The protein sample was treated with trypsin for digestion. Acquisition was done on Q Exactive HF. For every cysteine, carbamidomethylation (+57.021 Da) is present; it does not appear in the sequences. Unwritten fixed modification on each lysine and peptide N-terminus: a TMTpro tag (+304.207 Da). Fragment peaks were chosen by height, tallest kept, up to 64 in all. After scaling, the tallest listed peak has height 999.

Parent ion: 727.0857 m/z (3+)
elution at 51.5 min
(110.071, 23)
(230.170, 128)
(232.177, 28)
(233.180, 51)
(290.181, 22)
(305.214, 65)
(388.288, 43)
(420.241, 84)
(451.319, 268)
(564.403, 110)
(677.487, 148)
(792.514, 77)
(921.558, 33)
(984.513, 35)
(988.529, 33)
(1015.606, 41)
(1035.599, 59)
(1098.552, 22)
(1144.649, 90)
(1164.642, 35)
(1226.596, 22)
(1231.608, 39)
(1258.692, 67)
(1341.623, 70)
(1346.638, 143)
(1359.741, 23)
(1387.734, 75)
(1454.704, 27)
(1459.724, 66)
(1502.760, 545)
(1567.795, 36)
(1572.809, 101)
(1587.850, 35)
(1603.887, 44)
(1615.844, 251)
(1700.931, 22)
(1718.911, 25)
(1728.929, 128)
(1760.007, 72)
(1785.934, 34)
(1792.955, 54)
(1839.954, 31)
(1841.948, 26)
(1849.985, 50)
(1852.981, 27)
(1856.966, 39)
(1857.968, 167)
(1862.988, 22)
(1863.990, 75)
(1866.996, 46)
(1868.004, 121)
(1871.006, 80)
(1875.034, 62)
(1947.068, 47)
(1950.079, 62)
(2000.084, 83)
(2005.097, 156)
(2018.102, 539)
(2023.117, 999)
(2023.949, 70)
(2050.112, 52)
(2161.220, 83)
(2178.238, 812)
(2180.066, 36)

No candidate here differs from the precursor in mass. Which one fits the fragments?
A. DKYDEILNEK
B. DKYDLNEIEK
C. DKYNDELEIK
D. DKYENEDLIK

Option D. The counts of b and y ions that match are 6 for A, 6 for B, 8 for C and 16 for D.

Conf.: 99%
Identified fragments:
305.214	whole tag
420.241	b1
451.319	y1
564.403	y2
677.487	y3
792.514	y4
921.558	y5
1015.606	b3
1035.599	y6
1144.649	b4
1164.642	y7
1258.692	b5
1359.741	a6
1387.734	b6
1502.760	b7
1587.850	a8
1615.844	b8
1700.931	a9
1728.929	b9
1760.007	y9